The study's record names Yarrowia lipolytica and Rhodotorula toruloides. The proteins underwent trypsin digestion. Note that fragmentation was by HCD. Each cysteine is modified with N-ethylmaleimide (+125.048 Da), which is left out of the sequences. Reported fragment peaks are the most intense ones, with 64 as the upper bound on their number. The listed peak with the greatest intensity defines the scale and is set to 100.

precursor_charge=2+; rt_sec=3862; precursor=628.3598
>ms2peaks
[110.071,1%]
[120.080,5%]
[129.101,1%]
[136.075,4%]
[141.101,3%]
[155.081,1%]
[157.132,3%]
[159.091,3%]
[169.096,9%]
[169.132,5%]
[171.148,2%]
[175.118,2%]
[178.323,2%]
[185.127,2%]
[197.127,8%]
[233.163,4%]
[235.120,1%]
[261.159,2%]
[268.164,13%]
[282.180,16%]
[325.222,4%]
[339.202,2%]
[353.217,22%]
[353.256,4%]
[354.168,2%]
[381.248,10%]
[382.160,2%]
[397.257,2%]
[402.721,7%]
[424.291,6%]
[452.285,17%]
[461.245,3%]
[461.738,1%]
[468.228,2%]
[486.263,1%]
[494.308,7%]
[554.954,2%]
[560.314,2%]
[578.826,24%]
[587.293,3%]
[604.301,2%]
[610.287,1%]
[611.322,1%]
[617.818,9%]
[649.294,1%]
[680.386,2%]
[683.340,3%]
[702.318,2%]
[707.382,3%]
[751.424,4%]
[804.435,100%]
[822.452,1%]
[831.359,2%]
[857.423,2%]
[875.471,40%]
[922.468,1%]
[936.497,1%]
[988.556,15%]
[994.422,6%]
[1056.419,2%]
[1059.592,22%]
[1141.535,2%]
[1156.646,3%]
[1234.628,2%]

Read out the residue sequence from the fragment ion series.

In neutral form, the 2+ precursor at m/z 628.3598 has a mass of 1254.705 Da.

y fragments, read from the C-terminus, starting with one water and one proton (19.018):
y1 175.118: +156.100 = R
y(n) 461.245: +286.127 = residues left unassigned
y(n) 560.314: +99.069 = V
y(n) 707.382: +147.068 = F
y(n) 804.435: +97.053 = P
y(n) 875.471: +71.036 = A
y(n) 988.556: +113.085 = L/I
y(n) 1059.592: +71.036 = A
y(n) 1156.646: +97.054 = P
How far from the last y ion to MH+? 99.07 = V

b series from the N-terminal end, starting value H+ (1.007):
b2 197.127: +196.120 = a gap, perhaps P + V
b3 268.164: +71.037 = A
b4 381.248: +113.084 = L/I
b5 452.285: +71.037 = A

The steps fix VPALAPFV[286.127]R, where a mass stands for residues that they leave open. Each L may be isoleucine.

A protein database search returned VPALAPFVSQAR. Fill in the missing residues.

- SQA: calculated 286.128, observed 286.127
Whole peptide: calculated 1254.708 Da, measured 1254.705.

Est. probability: 99%
Fragment matches:
120.080  imm. F
141.101  internal-PA-CO
157.132  internal-AL-CO
169.096  internal-PA
169.132  a2
175.118  y1
185.127  internal-AL
197.127  b2
268.164  b3
282.180  internal-PAL
353.217  internal-PALA
353.256  a4
381.248  b4
402.721  y7^2
424.291  a5
452.285  b5
461.245  y4
486.263  y9-NH3^2
560.314  y5
578.826  y11^2
707.382  y6
804.435  y7
875.471  y8
988.556  y9
1059.592  y10
1156.646  y11